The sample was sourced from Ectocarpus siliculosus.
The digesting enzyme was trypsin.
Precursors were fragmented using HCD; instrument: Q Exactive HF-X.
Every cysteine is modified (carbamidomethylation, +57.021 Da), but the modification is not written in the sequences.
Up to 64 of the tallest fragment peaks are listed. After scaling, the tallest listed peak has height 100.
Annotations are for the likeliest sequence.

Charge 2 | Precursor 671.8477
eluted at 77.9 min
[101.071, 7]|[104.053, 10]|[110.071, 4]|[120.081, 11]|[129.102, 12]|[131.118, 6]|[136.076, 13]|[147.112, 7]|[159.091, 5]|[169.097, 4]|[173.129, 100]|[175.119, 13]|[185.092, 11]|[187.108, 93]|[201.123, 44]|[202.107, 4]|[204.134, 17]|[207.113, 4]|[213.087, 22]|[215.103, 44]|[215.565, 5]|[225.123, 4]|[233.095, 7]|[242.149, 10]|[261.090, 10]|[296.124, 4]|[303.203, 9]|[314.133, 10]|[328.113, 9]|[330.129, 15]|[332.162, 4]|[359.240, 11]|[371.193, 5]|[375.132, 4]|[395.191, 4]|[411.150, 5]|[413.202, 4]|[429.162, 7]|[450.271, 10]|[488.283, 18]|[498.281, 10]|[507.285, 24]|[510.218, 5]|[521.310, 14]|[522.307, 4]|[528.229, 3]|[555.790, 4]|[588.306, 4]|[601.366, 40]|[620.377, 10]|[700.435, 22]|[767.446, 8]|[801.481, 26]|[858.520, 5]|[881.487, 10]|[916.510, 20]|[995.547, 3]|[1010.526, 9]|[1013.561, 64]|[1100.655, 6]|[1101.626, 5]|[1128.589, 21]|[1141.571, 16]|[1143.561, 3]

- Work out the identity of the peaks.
  173.13,internal TV-CO
175.12,y1
185.09,internal DP-CO
187.11,a2
201.12,internal TV
213.09,internal DP
215.10,b2
296.12,internal PDT-H2O
314.13,internal PDT
328.11,internal DPD
330.13,b3
359.24,y3
413.20,internal PDTV
429.16,internal DPDT
488.28,y4
498.28,y9-H2O^2
507.29,y9^2
555.79,y10-H2O^2
601.37,y5
700.44,y6
801.48,y7
916.51,y8
995.55,y9-H2O
1013.56,y9
1128.59,y10

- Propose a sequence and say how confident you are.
  DVDPDTVIEAIR 99%